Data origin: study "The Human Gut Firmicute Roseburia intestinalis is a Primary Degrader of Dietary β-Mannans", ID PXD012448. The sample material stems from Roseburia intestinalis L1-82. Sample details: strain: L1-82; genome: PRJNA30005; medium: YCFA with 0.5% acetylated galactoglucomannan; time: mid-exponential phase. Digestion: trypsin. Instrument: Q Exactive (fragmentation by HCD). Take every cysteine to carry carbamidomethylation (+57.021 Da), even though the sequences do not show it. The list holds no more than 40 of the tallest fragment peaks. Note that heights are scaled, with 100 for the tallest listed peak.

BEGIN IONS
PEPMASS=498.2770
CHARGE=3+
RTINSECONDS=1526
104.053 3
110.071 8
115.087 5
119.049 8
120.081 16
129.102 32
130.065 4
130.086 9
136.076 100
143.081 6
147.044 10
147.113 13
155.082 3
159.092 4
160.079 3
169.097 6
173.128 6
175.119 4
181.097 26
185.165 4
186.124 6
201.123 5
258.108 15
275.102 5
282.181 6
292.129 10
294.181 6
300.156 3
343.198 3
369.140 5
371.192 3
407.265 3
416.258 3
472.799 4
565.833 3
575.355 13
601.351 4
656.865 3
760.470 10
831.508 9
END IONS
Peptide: YQAADLAGKPALFK (confidence 99%)
Calculated mass: 1491.8086 Da
Explained intensity: 76%
Cleavages seen: 9 of 13
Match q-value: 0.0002
Protein: Trigger factor (tig, C7GE02)
Location: 223-236
Observed mass: 1491.809 Da
Identified fragments:
m/z 147.113: y1
m/z 294.181: y2
m/z 407.265: y3
m/z 575.355: y5
m/z 760.470: y7
m/z 831.508: y8
m/z 416.258: y8++
m/z 472.799: y9++
m/z 565.833: y11++
m/z 601.351: y12++
m/z 292.129: b2
m/z 129.102: y1-H2O
m/z 130.086: y1-NH3
m/z 656.865: y13-NH3++
m/z 275.102: b2-NH3
m/z 115.087: int AA-CO
m/z 143.081: int AA
m/z 169.097: int PA
m/z 186.124: int GK
m/z 258.108: int AAD
m/z 282.181: int PAL
m/z 300.156: int ADL
m/z 371.192: int AADL
m/z 120.081: imm(F)
m/z 136.076: imm(Y)